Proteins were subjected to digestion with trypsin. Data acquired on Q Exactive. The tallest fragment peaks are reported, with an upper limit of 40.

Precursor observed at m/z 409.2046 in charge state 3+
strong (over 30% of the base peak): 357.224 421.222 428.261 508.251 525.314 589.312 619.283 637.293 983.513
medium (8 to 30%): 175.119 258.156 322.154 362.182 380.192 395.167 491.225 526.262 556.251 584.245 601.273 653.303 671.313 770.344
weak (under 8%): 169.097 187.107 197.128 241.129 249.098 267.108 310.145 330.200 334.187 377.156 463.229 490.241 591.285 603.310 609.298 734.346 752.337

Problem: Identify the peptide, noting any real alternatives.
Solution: EIHEQPAVM[Oxidation]R
Certainty: secure, 98%

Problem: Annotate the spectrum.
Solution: 169.097 -> int(PA), 175.119 -> y1+, 249.098 -> int(HE-H2O), 258.156 -> y2-CH4SO+, 267.108 -> int(HE), 310.145 -> b5-H2O++, 322.154 -> y2+, 357.224 -> y3-CH4SO+, 362.182 -> b3-H2O+, 377.156 -> int(HEQ-H2O), 380.192 -> b3+, 395.167 -> int(HEQ), 421.222 -> y3+, 428.261 -> y4-CH4SO+, 491.225 -> b4-H2O+, 508.251 -> int(IHEQ), 525.314 -> y5-CH4SO+, 589.312 -> y5+, 609.298 -> a5+, 619.283 -> b5-H2O+, 637.293 -> b5+, 734.346 -> b6+

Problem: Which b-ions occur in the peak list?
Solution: b3, b5 and b6.

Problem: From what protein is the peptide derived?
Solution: Glutamine--fructose-6-phosphate aminotransferase [isomerizing] (glmS, P64227), residues 256 to 265.

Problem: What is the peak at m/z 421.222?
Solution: It is y3+ at m/z 421.222: the last 3 residues (VMR), charge 1+.

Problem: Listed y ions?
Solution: y1, y2, y3 and y5.